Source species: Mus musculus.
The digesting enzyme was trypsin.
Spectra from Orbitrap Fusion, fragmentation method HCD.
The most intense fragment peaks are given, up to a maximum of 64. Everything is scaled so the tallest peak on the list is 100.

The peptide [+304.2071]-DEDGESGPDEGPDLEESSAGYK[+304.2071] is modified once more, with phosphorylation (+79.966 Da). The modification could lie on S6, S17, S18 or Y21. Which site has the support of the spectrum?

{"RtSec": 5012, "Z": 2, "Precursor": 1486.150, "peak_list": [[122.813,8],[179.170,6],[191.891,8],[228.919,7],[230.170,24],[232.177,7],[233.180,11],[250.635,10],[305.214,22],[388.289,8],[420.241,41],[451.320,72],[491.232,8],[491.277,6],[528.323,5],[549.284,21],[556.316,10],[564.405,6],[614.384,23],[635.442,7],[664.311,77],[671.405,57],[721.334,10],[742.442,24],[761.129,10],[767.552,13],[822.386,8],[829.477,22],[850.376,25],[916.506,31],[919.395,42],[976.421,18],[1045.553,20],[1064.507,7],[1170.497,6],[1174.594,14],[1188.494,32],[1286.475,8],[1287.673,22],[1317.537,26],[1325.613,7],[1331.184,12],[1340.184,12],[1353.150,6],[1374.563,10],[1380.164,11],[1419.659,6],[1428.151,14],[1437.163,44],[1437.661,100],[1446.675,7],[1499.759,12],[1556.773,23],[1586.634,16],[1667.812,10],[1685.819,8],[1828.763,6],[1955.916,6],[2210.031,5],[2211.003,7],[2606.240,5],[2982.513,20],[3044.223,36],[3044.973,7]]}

y6 at 916.506, y9 at 1287.673 and y12 at 1556.773 can be matched with the modification on S6, but not with it on S17. Ion(s) y5 at 829.477, y6 at 916.506 and y12 at 1556.773: match for S6, no match for S18. The assignment to S6 agrees with y3 at 671.405, y4 at 742.442 and y6 at 916.506, while the assignment to Y21 does not. Site: S6. Peptide: [+304.2071]-DEDGES[+79.9663]GPDEGPDLEESSAGYK[+304.2071].

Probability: 0.99
Peak annotations: 305.214 cleaved tag; 420.241 b1; 451.320 y1; 549.284 b2; 614.384 y2; 664.311 b3; 671.405 y3; 721.334 b4; 742.442 y4; 822.386 a5; 829.477 y5; 850.376 b5; 916.506 y6; 919.395 b6-98; 976.421 b7-98; 1045.553 y7; 1174.594 y8; 1188.494 b9-98; 1286.475 b9; 1287.673 y9; 1317.537 b10-98; 1374.563 b11-98; 1437.163 p-98(2+); 1437.661 p-98(2+) isotope; 1499.759 y11; 1556.773 y12; 1586.634 b13-98; 1667.812 y13-18; 1685.819 y13; 1828.763 b15-98